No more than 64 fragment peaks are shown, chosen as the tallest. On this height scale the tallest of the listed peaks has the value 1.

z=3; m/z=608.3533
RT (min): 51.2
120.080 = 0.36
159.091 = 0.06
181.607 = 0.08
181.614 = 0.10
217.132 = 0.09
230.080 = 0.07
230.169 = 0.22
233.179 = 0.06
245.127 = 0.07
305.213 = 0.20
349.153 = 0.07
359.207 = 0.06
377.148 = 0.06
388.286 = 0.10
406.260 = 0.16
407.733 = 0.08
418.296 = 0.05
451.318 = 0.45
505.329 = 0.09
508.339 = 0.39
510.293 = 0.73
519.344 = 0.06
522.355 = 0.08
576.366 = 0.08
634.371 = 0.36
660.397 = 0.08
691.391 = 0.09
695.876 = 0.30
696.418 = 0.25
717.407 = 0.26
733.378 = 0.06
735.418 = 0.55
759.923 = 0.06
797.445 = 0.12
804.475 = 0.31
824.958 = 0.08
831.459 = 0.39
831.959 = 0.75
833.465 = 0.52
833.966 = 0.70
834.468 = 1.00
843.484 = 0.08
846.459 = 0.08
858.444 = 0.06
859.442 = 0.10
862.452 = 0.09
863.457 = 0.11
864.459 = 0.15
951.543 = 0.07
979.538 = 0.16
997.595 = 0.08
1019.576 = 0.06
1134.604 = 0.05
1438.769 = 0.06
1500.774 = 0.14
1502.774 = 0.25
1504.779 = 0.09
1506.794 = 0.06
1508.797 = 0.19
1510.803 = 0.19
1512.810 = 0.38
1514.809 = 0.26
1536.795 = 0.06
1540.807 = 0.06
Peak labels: no assignments
Interpretation: unidentified

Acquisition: Organism(s): Homo sapiens. Experimental condition: material: Merkel cell carcinoma cells. Proteolytic enzyme: trypsin. Instrument: Orbitrap Eclipse; fragmentation: HCD.